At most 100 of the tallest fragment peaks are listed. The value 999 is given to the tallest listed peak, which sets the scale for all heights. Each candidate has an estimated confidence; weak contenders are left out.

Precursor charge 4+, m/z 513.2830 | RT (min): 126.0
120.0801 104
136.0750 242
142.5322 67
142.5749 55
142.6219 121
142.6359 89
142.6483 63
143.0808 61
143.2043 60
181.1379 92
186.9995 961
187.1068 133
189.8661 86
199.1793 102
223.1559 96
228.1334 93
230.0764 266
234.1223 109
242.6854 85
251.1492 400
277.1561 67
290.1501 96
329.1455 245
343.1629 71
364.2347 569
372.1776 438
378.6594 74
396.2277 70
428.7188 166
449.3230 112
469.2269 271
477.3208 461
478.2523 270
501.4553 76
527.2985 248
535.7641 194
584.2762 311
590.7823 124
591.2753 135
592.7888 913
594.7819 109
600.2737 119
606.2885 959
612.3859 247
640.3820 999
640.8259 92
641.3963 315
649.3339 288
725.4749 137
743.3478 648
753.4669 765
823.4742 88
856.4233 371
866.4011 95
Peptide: LHLIYLINDVLHHC(cam)QR(+6), probability 0.99
Modifications: carbamidomethylation on C14 and a heavy SILAC label on R16
Molecular formula: C86[13C]6H146N28O23S
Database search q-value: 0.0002
Protein: Calcium homeostasis endoplasmic reticulum protein (CHERP, Q8IWX8)
Residues: 212-227
Protein's organism: Homo sapiens
Neutral mass: 2049.103 Da
Residues whose order the peaks leave open: L1-H2, C14-Q15
Assignments: 640.3820 (b5); 606.2885 (y4); 592.7888 (y9++); 753.4669 (b6); 743.3478 (y5); 364.2347 (b3); 477.3208 (b4); 372.1776 (y5++); 251.1492 (b2); 856.4233 (y6); 584.2762 (y9-NH3++); 649.3339 (y10++); 469.2269 (y3); 478.2523 (y7++); 230.0764 (int. ND); 527.2985 (int. HLIY); 612.3859 (a5); 329.1455 (int. NDV); 136.0750 (imm(Y)); 535.7641 (y8++); 428.7188 (y6++); 725.4749 (a6); 449.3230 (a4); 223.1559 (a2); 228.1334 (int. IN); 181.1379 (y1); 343.1629 (int. IND); 277.1561 (int. IY)

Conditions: The sample is from Homo sapiens. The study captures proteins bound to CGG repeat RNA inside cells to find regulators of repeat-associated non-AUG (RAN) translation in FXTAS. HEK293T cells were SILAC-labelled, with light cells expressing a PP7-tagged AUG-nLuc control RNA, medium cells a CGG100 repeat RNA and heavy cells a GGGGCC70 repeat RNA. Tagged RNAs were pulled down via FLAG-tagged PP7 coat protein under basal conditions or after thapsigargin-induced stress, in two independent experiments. The peptides result from digestion with trypsin. The instrument in this experiment was Orbitrap Fusion; ions were fragmented by HCD.